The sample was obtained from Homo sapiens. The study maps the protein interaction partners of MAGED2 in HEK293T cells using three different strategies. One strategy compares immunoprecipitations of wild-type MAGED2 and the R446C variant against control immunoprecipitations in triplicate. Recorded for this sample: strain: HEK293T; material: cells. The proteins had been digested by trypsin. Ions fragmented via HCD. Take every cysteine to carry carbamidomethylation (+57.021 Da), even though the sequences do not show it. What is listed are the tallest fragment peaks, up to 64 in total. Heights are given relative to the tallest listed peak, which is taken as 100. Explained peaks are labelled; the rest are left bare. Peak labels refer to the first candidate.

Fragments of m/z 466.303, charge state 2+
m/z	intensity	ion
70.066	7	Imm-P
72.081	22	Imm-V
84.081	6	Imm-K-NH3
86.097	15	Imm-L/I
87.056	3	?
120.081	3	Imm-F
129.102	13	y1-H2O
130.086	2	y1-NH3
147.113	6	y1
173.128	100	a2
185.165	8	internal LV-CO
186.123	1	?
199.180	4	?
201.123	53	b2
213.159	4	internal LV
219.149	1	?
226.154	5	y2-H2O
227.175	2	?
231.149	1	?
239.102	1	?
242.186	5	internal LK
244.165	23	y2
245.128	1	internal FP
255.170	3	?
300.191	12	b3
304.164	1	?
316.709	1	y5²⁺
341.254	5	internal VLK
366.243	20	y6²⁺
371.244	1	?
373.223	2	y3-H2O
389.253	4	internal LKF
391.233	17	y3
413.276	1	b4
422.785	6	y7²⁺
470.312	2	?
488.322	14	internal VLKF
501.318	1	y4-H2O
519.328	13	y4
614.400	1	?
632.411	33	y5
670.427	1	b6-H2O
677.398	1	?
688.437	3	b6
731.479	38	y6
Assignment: SLVLKFPK (confidence 99%)
Mods: none
Formula: C46H78N10O10
Calculated mass: 930.5902 Da
Intensity explained: 95%
Cleavages seen: 7 of 7
Residues the ladder does not order: none